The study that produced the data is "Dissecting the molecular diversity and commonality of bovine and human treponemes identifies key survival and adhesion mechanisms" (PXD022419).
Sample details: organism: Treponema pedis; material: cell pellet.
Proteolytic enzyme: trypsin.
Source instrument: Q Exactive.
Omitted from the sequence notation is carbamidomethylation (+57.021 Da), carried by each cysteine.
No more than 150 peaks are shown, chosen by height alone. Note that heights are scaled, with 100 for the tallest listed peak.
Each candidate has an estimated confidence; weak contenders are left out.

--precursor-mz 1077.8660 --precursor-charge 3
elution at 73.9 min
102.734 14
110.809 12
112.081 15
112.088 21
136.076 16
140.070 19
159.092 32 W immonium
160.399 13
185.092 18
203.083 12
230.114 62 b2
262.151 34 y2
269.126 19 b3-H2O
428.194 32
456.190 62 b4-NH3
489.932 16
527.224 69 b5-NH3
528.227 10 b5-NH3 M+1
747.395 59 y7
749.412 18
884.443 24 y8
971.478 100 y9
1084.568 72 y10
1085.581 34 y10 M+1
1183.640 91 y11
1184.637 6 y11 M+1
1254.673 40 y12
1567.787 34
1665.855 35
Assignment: QTGWAM(+15.99)LASNSVQEVMDLAVISHAATLESR
Estimated confidence: 0.50
Lower-ranked matches: QTGWAMLASNSVQEVM(+15.99)DLAVISHAATLESR (prob. 0.40)
The site of the modification is ambiguous.
From protein: Pyruvate ferredoxin/flavodoxin oxidoreductase (TPE_0803, S6A867) | Measured neutral mass: 3230.576 Da